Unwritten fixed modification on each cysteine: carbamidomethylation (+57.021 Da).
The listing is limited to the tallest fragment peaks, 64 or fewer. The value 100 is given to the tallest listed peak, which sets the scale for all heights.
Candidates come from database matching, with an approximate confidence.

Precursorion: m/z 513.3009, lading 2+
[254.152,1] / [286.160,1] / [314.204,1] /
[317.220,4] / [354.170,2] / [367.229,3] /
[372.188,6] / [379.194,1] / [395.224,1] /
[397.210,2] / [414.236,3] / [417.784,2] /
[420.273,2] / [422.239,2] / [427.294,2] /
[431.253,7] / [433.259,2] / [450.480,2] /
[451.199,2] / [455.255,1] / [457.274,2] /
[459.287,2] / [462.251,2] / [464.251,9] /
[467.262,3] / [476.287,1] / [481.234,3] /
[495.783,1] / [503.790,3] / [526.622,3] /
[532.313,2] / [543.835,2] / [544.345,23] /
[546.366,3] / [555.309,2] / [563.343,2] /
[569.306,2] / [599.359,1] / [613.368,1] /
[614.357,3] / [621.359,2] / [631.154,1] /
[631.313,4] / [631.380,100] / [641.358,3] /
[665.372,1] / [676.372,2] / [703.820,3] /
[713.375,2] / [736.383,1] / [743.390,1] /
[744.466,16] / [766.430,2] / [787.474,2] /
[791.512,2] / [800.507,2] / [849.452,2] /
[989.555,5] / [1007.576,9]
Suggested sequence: [Gln->pyro-Glu]-QGLLSINGLK
Estimated probability: 99%
Chemical formula: C46H80N12O14; Calculated mass: 1024.5917 Da; Intensity explained: 65%; Bonds covered: 5 of 9; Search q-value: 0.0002; From protein: Lon protease (lon, A5FG89); Location: 216-225; Taxon: Flavobacterium johnsoniae
Assignments: 317.220 (y3), 431.253 (y4), 544.345 (y5), 631.380 (y6), 744.466 (y7), 395.224 (b4), 414.236 (y4-17), 613.368 (y6-18), 614.357 (y6-17), 420.273 (y8-18^2), 464.251 (b5-18), 254.152 (a3), 372.188 (SING internal), 427.294 (LLSI internal)

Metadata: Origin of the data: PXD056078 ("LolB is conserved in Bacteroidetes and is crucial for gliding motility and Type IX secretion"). Species: Flavobacterium johnsoniae. Membranes pelleted by ultracentrifugation, inner membrane solubilized with N-lauroylsarcosine; FASP trypsin digestion; nanoElute2 60 min gradient, C18 25 cm column; timsTOF Pro PASEF; PEAKS label-free quantification. Proteins were subjected to digestion with trypsin. The instrument was timsTOF Pro.